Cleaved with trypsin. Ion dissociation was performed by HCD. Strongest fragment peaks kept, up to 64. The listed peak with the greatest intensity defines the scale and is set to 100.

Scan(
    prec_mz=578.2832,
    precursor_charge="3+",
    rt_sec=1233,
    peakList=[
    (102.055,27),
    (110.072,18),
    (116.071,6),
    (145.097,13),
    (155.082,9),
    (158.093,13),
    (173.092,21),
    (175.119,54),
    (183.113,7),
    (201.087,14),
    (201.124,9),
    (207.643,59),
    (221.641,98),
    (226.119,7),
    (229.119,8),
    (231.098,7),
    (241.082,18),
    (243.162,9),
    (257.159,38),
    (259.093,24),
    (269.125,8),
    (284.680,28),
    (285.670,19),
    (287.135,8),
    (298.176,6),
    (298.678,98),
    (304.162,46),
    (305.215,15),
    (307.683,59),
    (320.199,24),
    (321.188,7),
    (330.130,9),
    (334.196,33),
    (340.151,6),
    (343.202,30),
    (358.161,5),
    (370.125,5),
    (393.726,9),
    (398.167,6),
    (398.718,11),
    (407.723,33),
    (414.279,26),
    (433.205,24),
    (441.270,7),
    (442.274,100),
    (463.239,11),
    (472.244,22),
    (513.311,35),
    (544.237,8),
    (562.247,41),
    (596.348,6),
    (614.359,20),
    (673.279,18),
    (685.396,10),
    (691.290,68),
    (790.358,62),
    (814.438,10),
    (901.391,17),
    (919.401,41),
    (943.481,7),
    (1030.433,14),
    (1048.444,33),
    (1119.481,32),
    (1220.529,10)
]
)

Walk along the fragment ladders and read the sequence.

Neutral precursor mass: 1731.828 Da, from m/z 578.2832 at charge 3+.

Reading the y ions from the C-terminus, with water plus a proton (19.018) as the start:
y1 175.119: +156.101 = R
y2 304.162: +129.043 = E
y3 433.205: +129.043 = E
y4 562.247: +129.042 = E
y5 691.290: +129.043 = E
y6 790.358: +99.068 = V
y7 919.401: +129.043 = E
y8 1048.444: +129.043 = E
y9 1119.481: +71.037 = A
y10 1220.529: +101.048 = T
What is left from the last y ion to MH+: 512.31 = tentatively A + H, after taking off the terminal +304.21, order unknown

Start at 1.007 (a proton) and follow the b series from the N-terminus:
b1 442.274: +441.267 = H with the terminal +304.21
b2 513.311: +71.037 = A
b3 614.359: +101.048 = T
b4 685.396: +71.037 = A
b5 814.438: +129.042 = E
b6 943.481: +129.043 = E

Record: peptide (+304.21)-HATAEEVEEEER, matched; mass 1731.824 Da, calculated.

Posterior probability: 99%
Fragment assignments: Imm-E 102.06, Imm-H 110.07, int AT-CO 145.10, int AT-H2O 155.08, y1-NH3 158.09, int AT 173.09, y1 175.12, int AE 201.09, int EV-CO 201.12, b1++ 221.64, int EV 229.12, int EE-CO 231.10, int EE-H2O 241.08, b2++ 257.16, int EE 259.09, y2-NH3 287.14, b3-H2O++ 298.68, y2 304.16, intact tag 305.22, b3++ 307.68, int AEE 330.13, b4-H2O++ 334.20, int EEV-H2O 340.15, b4++ 343.20, int EEV 358.16, b5-H2O++ 398.72, b5++ 407.72, a1 414.28, y3 433.21, b1 442.27, b6-H2O++ 463.24, b6++ 472.24, b2 513.31, y4-H2O 544.24, y4 562.25, b3-H2O 596.35, b3 614.36, y5-H2O 673.28, b4 685.40, y5 691.29, y6 790.36, b5 814.44, y7-H2O 901.39, y7 919.40, b6 943.48, y8-H2O 1030.43, y8 1048.44, y9 1119.48, y10 1220.53